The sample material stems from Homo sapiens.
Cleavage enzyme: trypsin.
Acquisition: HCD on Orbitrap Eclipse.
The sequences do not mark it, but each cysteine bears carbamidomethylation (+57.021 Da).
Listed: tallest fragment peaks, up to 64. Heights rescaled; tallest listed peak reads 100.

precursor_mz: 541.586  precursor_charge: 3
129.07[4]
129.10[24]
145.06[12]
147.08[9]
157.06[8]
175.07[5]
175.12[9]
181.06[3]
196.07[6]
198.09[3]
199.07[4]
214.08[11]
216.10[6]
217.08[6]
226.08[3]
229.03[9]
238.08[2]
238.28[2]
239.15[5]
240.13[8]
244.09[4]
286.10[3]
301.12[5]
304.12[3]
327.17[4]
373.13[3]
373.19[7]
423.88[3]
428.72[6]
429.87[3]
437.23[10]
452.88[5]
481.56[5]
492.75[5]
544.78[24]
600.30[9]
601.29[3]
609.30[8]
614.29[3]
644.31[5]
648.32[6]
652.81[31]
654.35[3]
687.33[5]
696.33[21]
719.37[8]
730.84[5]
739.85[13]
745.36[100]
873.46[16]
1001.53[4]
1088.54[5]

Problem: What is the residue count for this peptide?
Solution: Residue count: 15.

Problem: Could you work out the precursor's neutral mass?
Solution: Computed: 1621.736 Da. Method: (m/z − 1.00728) × 3.

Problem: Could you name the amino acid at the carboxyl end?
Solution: R = arginine.

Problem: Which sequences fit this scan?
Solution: GSSSSESQKPCEALR
Match confidence: 99%
Next best: n/a

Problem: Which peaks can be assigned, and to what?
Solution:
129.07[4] [unknown]
129.10[24] [unknown]
145.06[12] [b_2]
147.08[9] [internal SS-CO]
157.06[8] [internal SS-H2O]
175.07[5] [internal SS]
175.12[9] [y_1]
181.06[3] [unknown]
196.07[6] [unknown]
198.09[3] [internal SQ-H2O]
199.07[4] [internal SE-H2O]
214.08[11] [b_3-H2O]
216.10[6] [internal SQ]
217.08[6] [internal SE]
226.08[3] [unknown]
229.03[9] [unknown]
238.08[2] [unknown]
238.28[2] [unknown]
239.15[5] [unknown]
240.13[8] [unknown]
244.09[4] [unknown]
286.10[3] [internal SSE-H2O]
301.12[5] [b_4-H2O]
304.12[3] [internal SSE]
327.17[4] [unknown]
373.13[3] [unknown]
373.19[7] [y_6++]
423.88[3] [unknown]
428.72[6] [y_7-NH3++]
429.87[3] [unknown]
437.23[10] [y_7++]
452.88[5] [unknown]
481.56[5] [unknown]
492.75[5] [y_8-NH3++]
544.78[24] [y_9++]
600.30[9] [y_10-H2O++]
601.29[3] [unknown]
609.30[8] [y_10++]
614.29[3] [unknown]
644.31[5] [y_11-NH3++]
648.32[6] [y_5]
652.81[31] [y_11++]
654.35[3] [unknown]
687.33[5] [y_12-H2O++]
696.33[21] [y_12++]
719.37[8] [unknown]
730.84[5] [y_13-H2O++]
739.85[13] [y_13++]
745.36[100] [y_6]
873.46[16] [y_7]
1001.53[4] [y_8]
1088.54[5] [y_9]